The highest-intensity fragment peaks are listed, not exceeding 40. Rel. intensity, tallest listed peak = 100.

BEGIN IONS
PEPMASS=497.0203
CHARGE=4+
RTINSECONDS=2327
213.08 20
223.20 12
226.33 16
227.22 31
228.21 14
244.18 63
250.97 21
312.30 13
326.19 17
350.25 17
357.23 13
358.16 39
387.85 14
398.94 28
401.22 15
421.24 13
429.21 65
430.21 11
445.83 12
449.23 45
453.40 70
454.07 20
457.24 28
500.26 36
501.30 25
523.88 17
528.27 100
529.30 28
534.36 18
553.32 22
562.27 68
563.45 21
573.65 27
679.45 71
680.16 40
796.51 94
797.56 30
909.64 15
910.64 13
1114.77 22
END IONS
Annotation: y2 +PK at 244.18, y3 +L at 357.23, y7 at 796.51, y7(2+) at 398.94, y8 +L at 909.64, y9(2+) +H at 523.88, y10(2+) +V at 573.65, y11(3+) +D at 421.24, y12(2+) +P at 679.45, y12(3+) at 453.40, b3 +VPE at 326.19, b4 +M at 457.24, b5 +A at 528.27, b5+i at 529.30, y7+i at 797.56
Peptide matches:
- VPEMAVPDVHLPDVQLPK as its M+1 isotope (high, 99%)
Backbone bonds with an ion: 11 of 17
Source protein: Periaxin (Prx, O55103)
Location: 539-556
Residues whose order the peaks leave open: V1-E3, P12-Q15, P17-K18

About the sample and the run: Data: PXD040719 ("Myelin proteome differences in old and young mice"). Biological source: Mus musculus. Recorded for this sample: strain: C57BL/6J; material: sciatic nerve myelin fraction (pooled nerves); extract: myelin isolated by sucrose gradient ultracentrifugation. The enzyme used for digestion was trypsin. Spectra were recorded on Orbitrap Fusion Lumos using HCD fragmentation. Fragments were measured at unit resolution, so match them within 0.5 m/z.